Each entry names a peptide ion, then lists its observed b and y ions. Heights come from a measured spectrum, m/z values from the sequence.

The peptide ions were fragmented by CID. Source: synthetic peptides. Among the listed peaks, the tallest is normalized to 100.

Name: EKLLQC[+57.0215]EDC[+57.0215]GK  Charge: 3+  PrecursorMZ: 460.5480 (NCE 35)
129.576 = 0.1 [b2++]; 147.113 = 2.1 [y1+]; 186.118 = 1.1 [b3++]; 204.134 = 4.2 [y2+]; 240.100 = 14.7 [y4++]
258.145 = 1.0 [b2+]; 306.689 = 1.6 [b5++]; 364.165 = 6.3 [y3+]; 371.229 = 2.7 [b3+]; 384.636 = 59.2 [y6++]
386.705 = 3.5 [b6++]; 448.665 = 100.0 [y7++]; 451.226 = 23.6 [b7++]; 479.192 = 36.5 [y4+]; 484.313 = 3.6 [b4+]
505.208 = 11.5 [y8++]; 508.740 = 2.6 [b8++]; 561.750 = 20.2 [y9++]; 588.755 = 2.1 [b9++]; 608.234 = 37.9 [y5+]
612.372 = 3.4 [b5+]; 617.266 = 15.0 [b10++]; 625.797 = 13.5 [y10++]; 768.265 = 32.7 [y6+]; 772.402 = 1.3 [b6+]
896.324 = 0.3 [y7+]; 901.445 = 0.1 [b7+]

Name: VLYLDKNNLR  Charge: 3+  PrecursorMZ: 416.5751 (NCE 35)
144.605 = 0.1 [y2++]; 175.119 = 0.4 [y1+]; 213.160 = 16.6 [b2+]; 258.648 = 0.2 [y4++]; 288.203 = 0.2 [y2+]
322.696 = 0.5 [y5++]; 366.718 = 0.2 [b6++]; 376.223 = 1.7 [b3+]; 380.209 = 3.1 [y6++]; 402.246 = 0.4 [y3+]
436.751 = 9.4 [y7++]; 480.761 = 0.2 [b8++]; 489.307 = 0.3 [b4+]; 516.289 = 0.7 [y4+]; 518.283 = 100.0 [y8++]
537.303 = 0.1 [b9++]; 574.825 = 13.4 [y9++]; 604.334 = 0.3 [b5+]; 644.384 = 0.1 [y5+]; 732.429 = 0.2 [b6+]
759.411 = 0.1 [y6+]; 846.472 = 0.1 [b7+]; 872.495 = 0.1 [y7+]; 960.515 = 0.1 [b8+]

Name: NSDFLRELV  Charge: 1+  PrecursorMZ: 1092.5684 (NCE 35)
317.109 = 0.4 [b3+]; 360.213 = 0.1 [y3+]; 464.178 = 1.1 [b4+]; 516.314 = 2.5 [y4+]; 577.262 = 1.8 [b5+]
629.398 = 2.3 [y5+]; 733.363 = 10.7 [b6+]; 776.466 = 100.0 [y6+]; 862.405 = 10.4 [b7+]; 891.493 = 7.3 [y7+]
975.489 = 11.1 [b8+]; 978.525 = 2.5 [y8+]

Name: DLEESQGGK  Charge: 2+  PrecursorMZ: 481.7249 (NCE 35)
147.113 = 8.5 [y1+]; 195.111 = 2.2 [y4++]; 204.134 = 4.4 [y2+]; 229.118 = 51.9 [b2+]; 238.627 = 3.0 [y5++]
261.156 = 9.9 [y3+]; 303.148 = 2.8 [y6++]; 358.161 = 39.6 [b3+]; 367.669 = 20.1 [y7++]; 389.214 = 47.7 [y4+]
424.211 = 12.7 [y8++]; 476.246 = 21.3 [y5+]; 487.203 = 0.9 [b4+]; 574.235 = 15.1 [b5+]; 605.289 = 62.5 [y6+]
702.294 = 7.7 [b6+]; 734.332 = 100.0 [y7+]; 759.316 = 9.7 [b7+]; 816.337 = 10.0 [b8+]; 847.416 = 3.2 [y8+]

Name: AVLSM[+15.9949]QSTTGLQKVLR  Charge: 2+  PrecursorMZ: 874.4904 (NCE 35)
284.197 = 3.9 [b3+]; 288.203 = 11.8 [y2+]; 371.229 = 8.2 [b4+]; 387.271 = 24.0 [y3+]; 508.317 = 2.9 [y9++]
515.366 = 30.1 [y4+]; 518.264 = 7.6 [b5+]; 643.425 = 39.8 [y5+]; 646.323 = 15.6 [b6+]; 681.358 = 4.4 [b13++]
689.380 = 34.5 [y12++]; 732.896 = 83.7 [y13++]; 733.355 = 83.7 [b7+]; 756.509 = 33.9 [y6+]; 787.435 = 9.7 [b15++]
789.438 = 100.0 [y14++]; 813.531 = 83.0 [y7+]; 914.578 = 61.2 [y8+]; 935.450 = 6.2 [b9+]; 992.472 = 3.9 [b10+]
1015.626 = 62.1 [y9+]; 1102.658 = 95.9 [y10+]; 1105.556 = 9.3 [b11+]; 1230.716 = 76.4 [y11+]; 1233.614 = 9.9 [b12+]
1361.709 = 8.4 [b13+]; 1377.752 = 12.5 [y12+]; 1460.778 = 15.2 [b14+]; 1464.784 = 16.4 [y13+]; 1573.862 = 27.0 [b15+]

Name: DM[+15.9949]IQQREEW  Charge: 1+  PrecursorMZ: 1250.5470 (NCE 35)
376.154 = 0.1 [b3+]; 463.182 = 0.1 [y3+]; 504.212 = 0.2 [b4+]; 619.283 = 1.5 [y4+]; 632.271 = 0.7 [b5+]
747.342 = 1.6 [y5+]; 788.372 = 2.4 [b6+]; 875.401 = 1.6 [y6+]; 917.415 = 3.3 [b7+]; 988.485 = 5.1 [y7+]
1046.457 = 23.5 [b8+]; 1135.520 = 100.0 [y8+]

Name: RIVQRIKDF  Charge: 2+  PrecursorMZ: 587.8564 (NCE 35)
166.086 = 0.1 [y1+]; 249.163 = 0.1 [b4++]; 270.192 = 0.3 [b2+]; 281.113 = 0.4 [y2+]; 327.214 = 3.2 [b5++]
339.700 = 0.1 [y5++]; 369.261 = 1.1 [b3+]; 383.756 = 1.1 [b6++]; 409.208 = 1.1 [y3+]; 447.803 = 18.9 [b7++]
453.264 = 0.5 [y7++]; 497.319 = 5.6 [b4+]; 505.317 = 100.0 [b8++]; 509.806 = 6.5 [y8++]; 522.292 = 0.9 [y4+]
653.421 = 0.7 [b5+]; 678.393 = 0.4 [y5+]; 766.505 = 0.5 [b6+]; 806.452 = 0.5 [y6+]; 894.600 = 0.1 [b7+]
905.520 = 1.8 [y7+]; 1009.627 = 0.2 [b8+]; 1018.604 = 3.3 [y8+]

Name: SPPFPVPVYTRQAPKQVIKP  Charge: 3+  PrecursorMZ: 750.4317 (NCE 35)
244.166 = 0.3 [y2+]; 282.145 = 1.1 [b3+]; 357.250 = 0.1 [y3+]; 405.266 = 0.1 [y7++]; 429.213 = 6.4 [b4+]
456.318 = 0.1 [y4+]; 526.266 = 0.8 [b5+]; 582.864 = 0.1 [y10++]; 584.377 = 0.3 [y5+]; 621.338 = 0.5 [b11++]
625.334 = 1.5 [b6+]; 633.388 = 0.3 [y11++]; 685.367 = 0.8 [b12++]; 712.472 = 24.6 [y6+]; 720.885 = 1.7 [b13++]
722.387 = 8.0 [b7+]; 764.454 = 0.3 [y13++]; 769.412 = 0.4 [b14++]; 809.524 = 0.4 [y7+]; 812.980 = 7.1 [y14++]
821.456 = 0.3 [b8+]; 833.459 = 0.2 [b15++]; 862.515 = 1.9 [y15++]; 880.561 = 0.2 [y8+]; 897.489 = 0.3 [b16++]
911.041 = 59.2 [y16++]; 984.519 = 15.3 [b9+]; 984.575 = 15.3 [y17++]; 1003.565 = 4.5 [b18++]; 1008.620 = 0.2 [y9+]
1033.101 = 100.0 [y18++]; 1067.612 = 10.2 [b19++]; 1081.628 = 0.1 [y19++]; 1241.668 = 0.1 [b11+]; 1428.832 = 0.1 [y12+]
1440.763 = 0.1 [b13+]; 1624.953 = 0.1 [y14+]

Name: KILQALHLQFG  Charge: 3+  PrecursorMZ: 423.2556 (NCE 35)
178.139 = 0.1 [b3++]; 223.108 = 25.5 [y2+]; 242.168 = 1.5 [b4++]; 242.186 = 1.5 [b2+]; 277.687 = 1.1 [b5++]
301.158 = 0.1 [y5++]; 334.229 = 0.7 [b6++]; 351.166 = 0.5 [y3+]; 355.270 = 1.2 [b3+]; 357.700 = 0.4 [y6++]
402.758 = 0.9 [b7++]; 457.248 = 0.2 [y8++]; 459.300 = 1.5 [b8++]; 464.250 = 0.3 [y4+]; 483.329 = 0.8 [b4+]
513.790 = 0.6 [y9++]; 523.329 = 100.0 [b9++]; 554.366 = 0.5 [b5+]; 570.332 = 1.4 [y10++]; 596.864 = 65.3 [b10++]
601.309 = 0.4 [y5+]; 667.450 = 0.2 [b6+]; 714.393 = 0.3 [y6+]; 785.430 = 0.3 [y7+]; 804.509 = 0.3 [b7+]
913.489 = 0.1 [y8+]; 917.593 = 0.3 [b8+]; 1045.652 = 0.1 [b9+]

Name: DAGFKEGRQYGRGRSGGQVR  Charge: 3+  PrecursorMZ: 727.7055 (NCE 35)
230.137 = 0.2 [y4++]; 244.093 = 5.3 [b3+]; 260.132 = 0.3 [b5++]; 274.187 = 4.2 [y2+]; 302.164 = 0.4 [y6++]
353.164 = 0.9 [b7++]; 380.215 = 13.9 [y7++]; 391.161 = 7.6 [b4+]; 402.246 = 1.5 [y3+]; 408.725 = 30.6 [y8++]
431.214 = 0.5 [b8++]; 459.267 = 6.4 [y4+]; 486.776 = 15.7 [y9++]; 515.287 = 9.6 [y10++]; 516.289 = 22.3 [y5+]
519.256 = 8.9 [b5+]; 596.818 = 4.5 [y11++]; 603.321 = 66.1 [y6+]; 605.286 = 8.3 [b11++]; 648.299 = 46.9 [b6+]
660.848 = 67.9 [y12++]; 683.337 = 5.8 [b12++]; 711.847 = 34.0 [b13++]; 738.898 = 7.4 [y13++]; 759.422 = 69.5 [y7+]
767.409 = 100.0 [y14++]; 789.898 = 59.5 [b14++]; 816.443 = 31.6 [y8+]; 831.930 = 5.2 [y15++]; 833.414 = 6.2 [b15++]
861.421 = 20.4 [b8+]; 890.435 = 16.9 [b17++]; 895.978 = 4.7 [y16++]; 969.512 = 12.3 [y17++]; 972.545 = 17.6 [y9+]
1033.541 = 0.7 [y19++]; 1152.543 = 5.4 [b10+]; 1192.629 = 0.7 [y11+]; 1209.565 = 10.0 [b11+]; 1320.688 = 0.6 [y12+]
1365.666 = 4.3 [b12+]; 1422.687 = 0.6 [b13+]; 1476.789 = 0.5 [y13+]